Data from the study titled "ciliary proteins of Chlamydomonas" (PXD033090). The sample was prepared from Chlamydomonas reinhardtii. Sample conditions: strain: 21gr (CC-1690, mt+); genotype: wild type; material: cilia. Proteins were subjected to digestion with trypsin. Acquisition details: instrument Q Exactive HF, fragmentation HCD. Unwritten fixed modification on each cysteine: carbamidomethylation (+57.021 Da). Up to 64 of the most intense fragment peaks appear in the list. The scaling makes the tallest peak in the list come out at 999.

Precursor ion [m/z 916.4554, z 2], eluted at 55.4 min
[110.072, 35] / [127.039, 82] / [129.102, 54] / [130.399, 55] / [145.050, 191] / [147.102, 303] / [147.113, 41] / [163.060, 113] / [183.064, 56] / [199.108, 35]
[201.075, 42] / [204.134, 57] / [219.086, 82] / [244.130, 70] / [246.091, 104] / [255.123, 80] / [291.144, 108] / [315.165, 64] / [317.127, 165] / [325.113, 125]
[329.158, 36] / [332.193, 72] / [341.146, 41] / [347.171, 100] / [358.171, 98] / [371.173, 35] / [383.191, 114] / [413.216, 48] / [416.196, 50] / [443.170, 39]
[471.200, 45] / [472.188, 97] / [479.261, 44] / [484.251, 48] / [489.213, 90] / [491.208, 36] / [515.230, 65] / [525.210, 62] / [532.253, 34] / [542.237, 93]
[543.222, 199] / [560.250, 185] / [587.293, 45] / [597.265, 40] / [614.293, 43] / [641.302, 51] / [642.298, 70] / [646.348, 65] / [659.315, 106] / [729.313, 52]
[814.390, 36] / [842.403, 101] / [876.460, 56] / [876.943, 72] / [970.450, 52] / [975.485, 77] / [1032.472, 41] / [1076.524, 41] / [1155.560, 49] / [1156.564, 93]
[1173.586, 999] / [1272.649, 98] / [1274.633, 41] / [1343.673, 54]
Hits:
  SGVNMAVPTGGSQSNIQGK, probability 99%
Modified residues: none | Calculated monoisotopic mass: 1830.8894 Da | Precursor mass error: +3.7 ppm | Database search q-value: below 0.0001 | Organism: Chlamydomonas reinhardtii | Residues the ladder does not order: S1-V3, G10-Q13, S14-I16
Fragment assignments: {"y(1)+": 147.113, "y(2)+": 204.134, "y(3)+": 332.193, "y(6)+": 646.348, "y(10)+": 975.485, "y(11)+": 1076.524, "y(12)+": 1173.586, "y(12)++": 587.293, "y(13)+": 1272.649, "y(14)+": 1343.673, "b(3)+": 244.130, "b(4)+": 358.171, "b(5)+": 489.213, "b(6)+": 560.250, "b(7)+": 659.315, "y(1)-H2O+": 129.102, "y(3)-NH3+": 315.165, "y(12)-H2O+": 1155.560, "y(12)-NH3+": 1156.564, "b(4)-NH3+": 341.146, "b(5)-H2O+": 471.200, "b(5)-NH3+": 472.188, "b(6)-H2O+": 542.237, "b(6)-NH3+": 543.222, "b(7)-H2O+": 641.302, "b(7)-NH3+": 642.298, "a(6)+": 532.253, "internal PT": 199.108, "internal NM": 246.091, "internal NMA": 317.127, "internal NIQG": 413.216, "internal VNMA": 416.196}